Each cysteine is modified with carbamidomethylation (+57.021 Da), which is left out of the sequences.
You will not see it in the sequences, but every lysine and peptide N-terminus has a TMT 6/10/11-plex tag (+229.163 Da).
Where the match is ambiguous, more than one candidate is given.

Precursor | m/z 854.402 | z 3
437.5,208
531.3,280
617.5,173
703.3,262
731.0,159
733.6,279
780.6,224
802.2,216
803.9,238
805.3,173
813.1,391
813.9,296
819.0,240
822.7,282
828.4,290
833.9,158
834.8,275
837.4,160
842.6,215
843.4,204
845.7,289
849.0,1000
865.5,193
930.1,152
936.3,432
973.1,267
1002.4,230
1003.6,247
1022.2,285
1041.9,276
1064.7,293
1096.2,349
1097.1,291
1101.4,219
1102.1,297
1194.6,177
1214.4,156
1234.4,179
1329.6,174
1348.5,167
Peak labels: 936.3 = y_8, 1096.2 = y_9 +C, 617.5 = y_10²⁺ +H, 731.0 = y_12²⁺ +LN, 780.6 = y_13²⁺ +V, 930.1 = y_16²⁺ +VAE, 703.3 = b_4, 802.2 = b_5 +V, 1002.4 = b_7 +AE, 1101.4 = b_8 +V, 1214.4 = b_9 +L, 733.6 = b_11²⁺ +NH, 813.1 = b_12²⁺ +C, 849.0 = b_13²⁺ +A, 1097.1 = y_9 isotope
Peptide candidates:
  QTEDVAEVLNHCASSNWSER, 0.99
PTMs: only the fixed ones; Molecular formula: C103[13C]4H166N31[15N]O39S; Explained intensity: 44%; Taxon: Mus musculus; Residues the ladder does not order: Q1-D4, A6-E7, S14-R20

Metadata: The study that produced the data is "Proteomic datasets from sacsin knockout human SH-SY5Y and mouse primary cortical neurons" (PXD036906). The origin of the sample is Mus musculus. The sample was digested using trypsin. Fragmentation | CID. Low-resolution MS/MS; allow 0.5 m/z on fragment masses.